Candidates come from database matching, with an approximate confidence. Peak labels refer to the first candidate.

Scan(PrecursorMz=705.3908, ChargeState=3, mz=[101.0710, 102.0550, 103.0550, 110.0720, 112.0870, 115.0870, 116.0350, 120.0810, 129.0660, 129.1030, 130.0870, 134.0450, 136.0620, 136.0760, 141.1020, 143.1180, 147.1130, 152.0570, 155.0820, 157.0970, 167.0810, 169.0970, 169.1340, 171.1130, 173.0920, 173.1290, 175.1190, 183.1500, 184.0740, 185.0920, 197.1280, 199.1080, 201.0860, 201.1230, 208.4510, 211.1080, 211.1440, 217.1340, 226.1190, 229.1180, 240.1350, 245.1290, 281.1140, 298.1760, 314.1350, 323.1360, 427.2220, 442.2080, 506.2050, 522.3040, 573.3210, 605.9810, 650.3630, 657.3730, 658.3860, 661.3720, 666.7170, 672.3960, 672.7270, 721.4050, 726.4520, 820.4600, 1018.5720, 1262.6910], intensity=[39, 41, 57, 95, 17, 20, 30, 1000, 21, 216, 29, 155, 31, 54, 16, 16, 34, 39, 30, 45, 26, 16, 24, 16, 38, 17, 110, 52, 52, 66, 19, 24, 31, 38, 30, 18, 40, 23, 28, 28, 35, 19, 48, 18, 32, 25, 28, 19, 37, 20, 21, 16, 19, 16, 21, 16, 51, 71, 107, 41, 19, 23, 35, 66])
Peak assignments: {"175.1190": "y(1) +R", "522.3040": "y(4) +TVF", "650.3630": "y(5) +Q", "721.4050": "y(6) +A", "820.4600": "y(7) +V", "1018.5720": "y(9) +PT", "1262.6910": "y(11) +PF", "211.1440": "b(2) +LP", "298.1760": "b(3) +S", "183.1500": "a(2)", "143.1180": "VA-CO internal", "157.0970": "PS-CO internal", "167.0810": "PS-H2O internal", "171.1130": "VA internal", "173.1290": "TV-CO internal", "185.0920": "PS internal", "199.1080": "PT internal", "201.1230": "TV internal", "217.1340": "PF-CO internal", "245.1290": "PF internal", "314.1350": "PSE internal", "427.2220": "PSEL internal", "101.0710": "imm. Q", "102.0550": "imm. E", "112.0870": "imm. R-NH3", "120.0810": "imm. F"}
Top candidate: LPSPSELKPFPTVAQTVFR (prob. 99%)
PTMs: none
Elemental formula: C99H156N24O27
Monoisotopic mass: 2113.1572 Da
Precursor mass error: -3.1 ppm
Share of listed intensity explained: 54%
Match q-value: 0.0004
Species: Neurospora crassa
Observed mass: 2113.151 Da
Order taken from the database: L1-P2, P4-K8, P9-F10, P11-T12, T16-F18

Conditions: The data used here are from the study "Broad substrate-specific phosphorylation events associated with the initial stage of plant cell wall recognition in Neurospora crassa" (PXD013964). Sampled organism(s): Neurospora crassa. Conditions of this sample: strain: FGSC 2489; genotype: wild type; medium: Vogel's salts, pre-grown on 2% sucrose; treatment: glucomannodextrins; dose: 2 mM; time: 2 minute; extract: IMAC phosphopeptide enrichment. Digestion: trypsin. Data acquired on Q Exactive.